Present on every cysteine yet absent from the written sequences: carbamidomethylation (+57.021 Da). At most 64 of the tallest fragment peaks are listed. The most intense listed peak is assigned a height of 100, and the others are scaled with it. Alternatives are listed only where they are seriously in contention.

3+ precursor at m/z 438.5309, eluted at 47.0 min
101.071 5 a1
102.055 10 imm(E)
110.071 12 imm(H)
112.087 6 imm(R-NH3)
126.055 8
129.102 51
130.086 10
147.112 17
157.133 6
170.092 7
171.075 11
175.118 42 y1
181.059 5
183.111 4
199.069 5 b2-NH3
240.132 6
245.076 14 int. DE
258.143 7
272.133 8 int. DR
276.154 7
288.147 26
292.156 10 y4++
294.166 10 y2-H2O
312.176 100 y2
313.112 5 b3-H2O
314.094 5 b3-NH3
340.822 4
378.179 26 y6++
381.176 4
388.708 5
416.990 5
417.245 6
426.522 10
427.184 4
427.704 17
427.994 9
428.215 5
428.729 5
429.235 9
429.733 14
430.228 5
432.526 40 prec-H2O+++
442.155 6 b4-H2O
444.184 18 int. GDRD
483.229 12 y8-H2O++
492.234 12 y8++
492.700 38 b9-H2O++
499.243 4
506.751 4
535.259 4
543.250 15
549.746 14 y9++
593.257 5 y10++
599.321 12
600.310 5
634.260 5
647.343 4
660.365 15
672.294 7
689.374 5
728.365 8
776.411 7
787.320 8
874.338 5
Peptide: QSDEVGDRDHR
Confidence: firm, 99%
Other candidates: none
Chemical formula: C50H80N20O22; Calculated mass: 1312.5756 Da; Intensity explained: 52%; Residues whose order the peaks leave open: E4-V5, G6-D7, R8-D9

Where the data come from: The sample is from Homo sapiens. The fragments were produced by HCD.